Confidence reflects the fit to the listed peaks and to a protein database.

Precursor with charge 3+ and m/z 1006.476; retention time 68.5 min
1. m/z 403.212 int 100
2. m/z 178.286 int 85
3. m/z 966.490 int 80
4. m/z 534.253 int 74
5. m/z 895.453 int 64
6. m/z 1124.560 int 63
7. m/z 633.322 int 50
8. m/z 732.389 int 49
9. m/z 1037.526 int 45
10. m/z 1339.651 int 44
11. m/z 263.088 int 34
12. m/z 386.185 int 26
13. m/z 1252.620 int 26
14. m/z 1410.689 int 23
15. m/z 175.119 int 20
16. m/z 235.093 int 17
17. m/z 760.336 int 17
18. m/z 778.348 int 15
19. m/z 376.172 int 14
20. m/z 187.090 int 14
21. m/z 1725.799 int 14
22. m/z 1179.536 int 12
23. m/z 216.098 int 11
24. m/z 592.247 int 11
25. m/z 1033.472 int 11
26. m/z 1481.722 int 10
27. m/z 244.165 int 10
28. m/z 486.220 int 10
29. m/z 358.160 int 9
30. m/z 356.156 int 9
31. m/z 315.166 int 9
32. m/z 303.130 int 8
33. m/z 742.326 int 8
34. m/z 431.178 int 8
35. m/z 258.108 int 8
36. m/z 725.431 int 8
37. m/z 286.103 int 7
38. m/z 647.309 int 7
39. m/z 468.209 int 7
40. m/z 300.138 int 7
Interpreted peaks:
- y1 +R, 175.119
- y3 +PM, 403.212
- y4 +M, 534.253
- y5 +V, 633.322
- y6 +V, 732.389
- y7 +Y, 895.453
- y8 +A, 966.490
- y9 +A, 1037.526
- y10 +S, 1124.560
- y11 +Q, 1252.620
- y12 +S, 1339.651
- y13 +A, 1410.689
- y14 +A, 1481.722
- y16 +ED, 1725.799
- b2 +MM, 263.088
- b3 +L, 376.172
- b5 +TD, 592.247
- b7 +SV, 778.348
- b11, 1179.536
- y3-NH3, 386.185
- b3-H2O, 358.160
- b7-H2O, 760.336
- b10-H2O, 1033.472
- a2, 235.093
- internal SQ, 216.098
- internal DAA, 258.108
- internal SQS, 303.130
- internal SVQ, 315.166
- internal QIED, 486.220
Leading candidate: MMLTDSVSSVQIEDAASQSAAYVVMPMR 0.99
Modifications: none
Molecular formula: C126H209N33O44S4
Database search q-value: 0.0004
From protein: Beta sliding clamp (dnaN, P0A990)
Position in protein: 338-365
Species: Escherichia coli
Neutral mass: 3016.406 Da

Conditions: Material from Escherichia coli was analysed. Anti-FLAG pulldown with TEV elution; sulfo-SDA crosslinking (50-1000 µM) with UV stimulation at 365 nm; LysC/trypsin digestion; Superdex peptide SEC fractionation; nanoLC on 50 cm EASY-Spray C18; Orbitrap Fusion Lumos DDA with HCD; xiSEARCH. Sample conditions: run type: fraction series; strain: K12; material: affinity pull-down eluate from cell lysate; genotype: SPA-tagged nusG; treatment: anti-FLAG pull-down, bait NusG; extract: sulfo-SDA crosslinked tryptic peptides, peptide size exclusion fraction; fraction: SEC fraction 06. The proteins were cleaved with trypsin. Instrument of acquisition: Orbitrap Fusion Lumos.